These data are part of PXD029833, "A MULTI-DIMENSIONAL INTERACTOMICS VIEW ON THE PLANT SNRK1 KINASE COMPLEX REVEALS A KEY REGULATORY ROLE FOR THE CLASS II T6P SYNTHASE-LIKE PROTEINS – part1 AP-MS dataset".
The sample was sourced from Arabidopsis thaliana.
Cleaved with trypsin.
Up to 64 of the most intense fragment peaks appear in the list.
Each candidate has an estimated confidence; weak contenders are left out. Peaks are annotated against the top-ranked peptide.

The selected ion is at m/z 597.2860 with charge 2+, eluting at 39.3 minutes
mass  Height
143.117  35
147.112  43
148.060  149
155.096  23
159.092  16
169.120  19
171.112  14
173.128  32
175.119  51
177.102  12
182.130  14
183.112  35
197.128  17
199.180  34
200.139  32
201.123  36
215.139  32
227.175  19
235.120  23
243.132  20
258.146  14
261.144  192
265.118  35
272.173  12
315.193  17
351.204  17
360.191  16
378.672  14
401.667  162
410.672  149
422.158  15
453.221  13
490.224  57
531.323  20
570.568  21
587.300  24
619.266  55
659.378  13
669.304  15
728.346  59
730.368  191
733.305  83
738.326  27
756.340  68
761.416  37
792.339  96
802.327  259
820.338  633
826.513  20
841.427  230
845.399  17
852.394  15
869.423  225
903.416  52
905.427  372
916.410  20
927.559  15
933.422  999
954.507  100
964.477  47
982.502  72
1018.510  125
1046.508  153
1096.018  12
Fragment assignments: y1 +E = 148.060, y2 +I = 261.144, b3 +RWM[Oxidation] = 490.224, b4 +E = 619.266, b5 +N = 733.305, b6 +S = 820.338, b6^2 = 410.672, b7 +L = 933.422, b8 +I = 1046.508, y2-18 = 243.132, b5-64 = 669.304, b6-64 = 756.340, b6-18 = 802.327, b6-18^2 = 401.667, b7-64 = 869.423, b8-64 = 982.502, a2 = 315.193, a6 = 792.339, a7 = 905.427, a8 = 1018.510, internal SL-28 = 173.128, internal SL-18 = 183.112, internal LI-28 = 199.180, internal SL = 201.123, internal LI = 227.175, imm W = 159.092
Proposed peptide: RWM[Oxidation]ENSLIE
ID confidence: 75%
Competing matches: RW[Oxidation]MENSLIE (20%)
The fragments leave the site open.
Precursor neutral mass: 1192.557 Da